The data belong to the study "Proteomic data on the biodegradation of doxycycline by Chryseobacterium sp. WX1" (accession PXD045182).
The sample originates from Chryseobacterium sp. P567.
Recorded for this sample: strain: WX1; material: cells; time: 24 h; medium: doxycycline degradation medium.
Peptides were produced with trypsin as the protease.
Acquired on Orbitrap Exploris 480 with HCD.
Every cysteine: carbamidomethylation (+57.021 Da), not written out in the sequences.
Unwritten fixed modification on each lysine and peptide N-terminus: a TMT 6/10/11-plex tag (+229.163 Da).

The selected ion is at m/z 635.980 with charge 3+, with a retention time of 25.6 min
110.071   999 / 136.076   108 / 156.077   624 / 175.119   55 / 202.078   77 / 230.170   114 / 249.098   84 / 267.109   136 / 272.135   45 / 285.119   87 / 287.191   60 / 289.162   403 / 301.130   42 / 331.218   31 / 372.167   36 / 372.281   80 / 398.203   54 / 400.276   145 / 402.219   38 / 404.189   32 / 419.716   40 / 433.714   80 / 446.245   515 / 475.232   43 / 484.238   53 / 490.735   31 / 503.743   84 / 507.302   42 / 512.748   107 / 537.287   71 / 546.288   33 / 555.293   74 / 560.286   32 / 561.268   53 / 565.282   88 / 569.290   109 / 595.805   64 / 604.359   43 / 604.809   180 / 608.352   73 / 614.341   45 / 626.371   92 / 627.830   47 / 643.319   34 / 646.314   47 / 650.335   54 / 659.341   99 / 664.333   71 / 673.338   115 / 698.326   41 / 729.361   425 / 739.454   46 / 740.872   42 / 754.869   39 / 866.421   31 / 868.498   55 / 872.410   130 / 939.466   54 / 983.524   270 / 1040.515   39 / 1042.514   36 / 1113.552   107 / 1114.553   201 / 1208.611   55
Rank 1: TDPADHTGLAHYLEH (very high, 99%)
Theoretical neutral mass: 1904.9220 Da
Bonds covered: 13 of 14
Neutral mass: 1904.918 Da
Cleavage: one end was not made by the enzyme
Fragment assignments: [(156.077, "y1"), (285.119, "y2"), (398.203, "y3"), (561.268, "y4"), (698.326, "y5"), (939.466, "y8"), (1040.515, "y9"), (331.218, "b1"), (446.245, "b2"), (614.341, "b4"), (729.361, "b5"), (866.421, "b6"), (433.714, "b6++"), (484.238, "b7++"), (512.748, "b8++"), (569.290, "b9++"), (1208.611, "b10"), (604.809, "b10++"), (673.338, "b11++"), (754.869, "b12++"), (267.109, "y2-H2O"), (272.135, "y4-H2O++"), (475.232, "b7-H2O++"), (503.743, "b8-H2O++"), (560.286, "b9-H2O++"), (595.805, "b10-H2O++"), (664.333, "b11-H2O++"), (301.130, "internal HY"), (372.167, "internal AHY"), (110.071, "imm H"), (136.076, "imm Y"), (230.170, "intact tag")]